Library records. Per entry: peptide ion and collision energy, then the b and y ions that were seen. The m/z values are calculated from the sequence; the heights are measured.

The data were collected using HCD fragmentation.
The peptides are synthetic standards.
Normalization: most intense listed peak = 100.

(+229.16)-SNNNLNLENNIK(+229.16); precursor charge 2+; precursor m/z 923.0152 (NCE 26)
(317.202, 12.0) <b(1)> | (376.276, 100.0) <y(1)> | (431.245, 16.0) <b(2)> | (489.360, 24.0) <y(2)> | (545.288, 13.0) <b(3)>
(603.403, 20.0) <y(3)> | (659.331, 25.0) <b(4)> | (717.446, 59.0) <y(4)> | (772.415, 42.0) <b(5)> | (846.488, 33.0) <y(5)>
(886.458, 42.0) <b(6)> | (959.572, 27.0) <y(6)> | (999.542, 29.0) <b(7)> | (1073.615, 38.0) <y(7)> | (1128.585, 42.0) <b(8)>
(1186.699, 19.0) <y(8)> | (1242.628, 14.0) <b(9)> | (1300.742, 11.0) <y(9)> | (1356.671, 26.0) <b(10)> | (1414.785, 10.0) <y(10)>
(1469.755, 47.0) <b(11)> | (1528.828, 13.0) <y(11)>

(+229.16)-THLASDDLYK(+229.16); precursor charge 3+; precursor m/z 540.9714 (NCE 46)
(234.642, 16.0) <b(2)^2> | (291.184, 12.0) <b(3)^2> | (326.703, 5.0) <b(4)^2> | (331.218, 31.0) <b(1)> | (370.219, 1.0) <b(5)^2>
(376.276, 40.0) <y(1)> | (427.732, 2.0) <b(6)^2> | (468.277, 100.0) <b(2)> | (485.246, 2.0) <b(7)^2> | (539.339, 31.0) <y(2)>
(577.319, 2.0) <y(8)^2> | (581.361, 9.0) <b(3)> | (652.423, 7.0) <y(3)> | (767.450, 2.0) <y(4)> | (854.457, 2.0) <b(6)>
(882.477, 2.0) <y(5)> | (969.509, 4.0) <y(6)>

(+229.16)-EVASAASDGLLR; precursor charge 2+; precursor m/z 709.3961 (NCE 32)
(175.119, 37.9) <y(1)> | (359.213, 37.9) <b(1)> | (458.309, 100.0) <y(4)> | (529.318, 17.2) <b(3)> | (616.350, 13.8) <b(4)>
(660.367, 6.9) <y(6)> | (687.387, 24.1) <b(5)> | (731.405, 6.9) <y(7)> | (758.425, 17.2) <b(6)> | (802.442, 10.3) <y(8)>
(845.457, 6.9) <b(7)> | (889.474, 20.7) <y(9)> | (960.484, 100.0) <b(8)> | (1017.505, 34.5) <b(9)> | (1059.579, 24.1) <y(11)>
(1130.589, 24.1) <b(10)> | (1243.673, 13.8) <b(11)>

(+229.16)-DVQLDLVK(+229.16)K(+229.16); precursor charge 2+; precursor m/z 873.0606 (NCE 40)
(345.197, 100.0) <b(1)> | (376.276, 47.0) <y(1)> | (444.266, 42.0) <b(2)> | (473.347, 23.0) <y(4)^2> | (530.860, 3.0) <y(5)^2>
(572.324, 60.0) <b(3)> | (587.402, 3.0) <y(6)^2> | (651.431, 2.0) <y(7)^2> | (685.408, 21.0) <b(4)> | (700.966, 11.0) <y(8)^2>
(733.534, 47.0) <y(2)> | (800.435, 92.0) <b(5)> | (832.602, 20.0) <y(3)> | (913.519, 40.0) <b(6)> | (945.686, 47.0) <y(4)>
(1012.588, 25.0) <b(7)> | (1060.713, 25.0) <y(5)> | (1173.797, 17.0) <y(6)> | (1301.856, 11.0) <y(7)> | (1369.846, 8.0) <b(8)>
(1400.924, 9.0) <y(8)>

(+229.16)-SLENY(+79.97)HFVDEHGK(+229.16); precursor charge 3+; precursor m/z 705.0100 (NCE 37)
(285.682, 24.0) <y(3)^2> | (317.202, 10.0) <b(1)> | (350.203, 6.0) <y(4)^2> | (376.276, 34.0) <y(1)> | (407.716, 11.0) <y(5)^2>
(430.286, 7.0) <b(2)> | (433.297, 82.0) <y(2)> | (457.251, 7.0) <y(6)^2> | (527.234, 100.0) <b(6)^2> | (530.785, 16.0) <y(7)^2>
(559.329, 12.0) <b(3)> | (570.356, 43.0) <y(3)> | (599.314, 5.0) <y(8)^2> | (600.768, 34.0) <b(7)^2> | (650.302, 13.0) <b(8)^2>
(673.372, 40.0) <b(4)> | (699.399, 29.0) <y(4)> | (707.816, 35.0) <b(9)^2> | (772.337, 9.0) <b(10)^2> | (777.851, 3.0) <y(10)^2>
(814.426, 44.0) <y(5)> | (840.866, 3.0) <b(11)^2> | (913.494, 27.0) <y(6)> | (916.401, 36.0) <b(5)> | (1053.460, 10.0) <b(6)>
(1060.562, 10.0) <y(7)> | (1197.621, 2.0) <y(8)> | (1200.529, 2.0) <b(7)> | (1414.624, 3.0) <b(9)>

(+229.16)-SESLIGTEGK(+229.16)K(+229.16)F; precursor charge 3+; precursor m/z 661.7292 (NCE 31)
(317.202, 21.2) <b(1)> | (446.245, 35.4) <b(2)> | (469.315, 100.0) <y(4)^2> | (523.344, 21.2) <y(2)> | (533.277, 32.3) <b(3)>
(533.837, 21.2) <y(5)^2> | (584.361, 20.2) <y(6)^2> | (612.871, 72.7) <y(7)^2> | (646.361, 76.7) <b(4)> | (669.413, 56.6) <y(8)^2>
(725.955, 29.3) <y(9)^2> | (730.922, 23.2) <b(10)^2> | (759.445, 49.5) <b(5)> | (769.471, 77.8) <y(10)^2> | (816.466, 28.3) <b(6)>
(833.993, 41.4) <y(11)^2> | (917.514, 9.1) <b(7)> | (937.624, 25.2) <y(4)> | (1046.557, 37.4) <b(8)> | (1066.666, 15.2) <y(5)>
(1224.735, 27.3) <y(7)> | (1337.819, 6.1) <y(8)>

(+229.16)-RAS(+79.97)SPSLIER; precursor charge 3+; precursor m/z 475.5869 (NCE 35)
(175.119, 94.0) <y(1)> | (193.639, 26.0) <b(1)^2> | (229.158, 17.0) <b(2)^2> | (265.668, 3.0) <y(4)^2> | (304.162, 18.0) <y(2)>
(312.657, 22.0) <b(3)^2> | (357.711, 30.0) <y(6)^2> | (386.271, 3.0) <b(1)> | (401.227, 3.0) <y(7)^2> | (404.699, 3.0) <b(5)^2>
(417.246, 46.0) <y(3)> | (448.215, 8.0) <b(6)^2> | (457.308, 6.0) <b(2)> | (504.757, 8.0) <b(7)^2> | (530.330, 34.0) <y(4)>
(561.299, 9.0) <b(8)^2> | (617.362, 60.0) <y(5)> | (625.821, 4.0) <b(9)^2> | (714.414, 100.0) <y(6)> | (801.446, 42.0) <y(7)>

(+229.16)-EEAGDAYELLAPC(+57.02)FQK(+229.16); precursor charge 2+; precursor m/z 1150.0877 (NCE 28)
(359.213, 8.0) <b(1)> | (376.276, 12.0) <y(1)> | (488.255, 10.0) <b(2)> | (504.334, 7.0) <y(2)> | (559.292, 8.0) <b(3)>
(616.314, 4.0) <b(4)> | (651.403, 3.0) <y(3)> | (731.341, 53.0) <b(5)> | (802.378, 11.0) <b(6)> | (811.433, 3.0) <y(4)>
(908.486, 100.0) <y(5)> | (965.441, 12.0) <b(7)> | (979.523, 43.0) <y(6)> | (1092.607, 16.0) <y(7)> | (1094.484, 20.0) <b(8)>
(1205.691, 13.0) <y(8)> | (1207.568, 23.0) <b(9)> | (1320.652, 36.0) <b(10)> | (1334.734, 8.0) <y(9)> | (1391.689, 54.0) <b(11)>
(1497.797, 5.0) <y(10)> | (1568.834, 17.0) <y(11)>